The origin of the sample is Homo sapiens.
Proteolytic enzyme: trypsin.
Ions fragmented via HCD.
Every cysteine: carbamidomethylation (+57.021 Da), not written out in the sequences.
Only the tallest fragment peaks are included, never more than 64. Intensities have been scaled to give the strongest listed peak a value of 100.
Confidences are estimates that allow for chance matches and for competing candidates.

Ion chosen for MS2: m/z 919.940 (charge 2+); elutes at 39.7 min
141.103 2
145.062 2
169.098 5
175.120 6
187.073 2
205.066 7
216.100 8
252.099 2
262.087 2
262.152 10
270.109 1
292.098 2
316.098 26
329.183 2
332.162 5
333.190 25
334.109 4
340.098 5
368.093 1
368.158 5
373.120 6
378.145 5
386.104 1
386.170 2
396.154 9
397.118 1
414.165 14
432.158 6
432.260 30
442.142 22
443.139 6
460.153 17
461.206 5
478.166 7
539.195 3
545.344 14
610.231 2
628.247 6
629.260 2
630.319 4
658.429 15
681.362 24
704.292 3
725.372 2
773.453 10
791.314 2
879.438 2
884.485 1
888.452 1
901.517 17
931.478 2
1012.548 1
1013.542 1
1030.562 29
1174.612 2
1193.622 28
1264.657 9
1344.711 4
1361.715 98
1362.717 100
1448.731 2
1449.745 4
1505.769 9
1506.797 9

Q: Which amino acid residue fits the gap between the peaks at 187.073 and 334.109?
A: The residue mass of methionine (M) with oxidation is 147.035, which matches the gap of 147.036.

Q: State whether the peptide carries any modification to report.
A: Yes, specifically oxidation on M3.

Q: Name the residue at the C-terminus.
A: R (arginine).

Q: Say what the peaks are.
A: y1 +R 175.120; y2 +S 262.152; y3 +A 333.190; y4 +V 432.260; y5 +I 545.344; y6 +L 658.429; y7 +D 773.453; y8 +Q 901.517; y9 +E 1030.562; y10 +Y 1193.622; y11 +A 1264.657; y12 +P 1361.715; y12(2+) 681.362; y14 +GS 1505.769; b2 +EG 187.073; b3 +M[+15.9949] 334.109; b5 +GS 478.166; y8-NH3 884.485; y9-H2O 1012.548; y9-NH3 1013.542; b3-CH4SO 270.109; b3-H2O 316.098; b4-H2O 373.120; b5-CH4SO 414.165; b5-H2O 460.153; b7-H2O 628.247; b8-H2O 791.314; internal PA-CO 141.103; internal GS 145.062; internal PA 169.098; internal GM[+15.9949] 205.066; internal GM[+15.9949]G 262.087; internal M[+15.9949]GS 292.098; internal PAY 332.162; internal PAYE 461.206; internal PAYEQD 704.292; y12 isotope 1362.717

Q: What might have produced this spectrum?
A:
- EGM[+15.9949]GSPAYEQDLIVASR [99%]

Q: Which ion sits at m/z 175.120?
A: m/z 175.120 is identified as y1, representing the last residue (R), charge 1+.

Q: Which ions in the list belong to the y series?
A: y1, y2, y3, y4, y5, y6, y7, y8, y9, y10, y11, y12 and y14.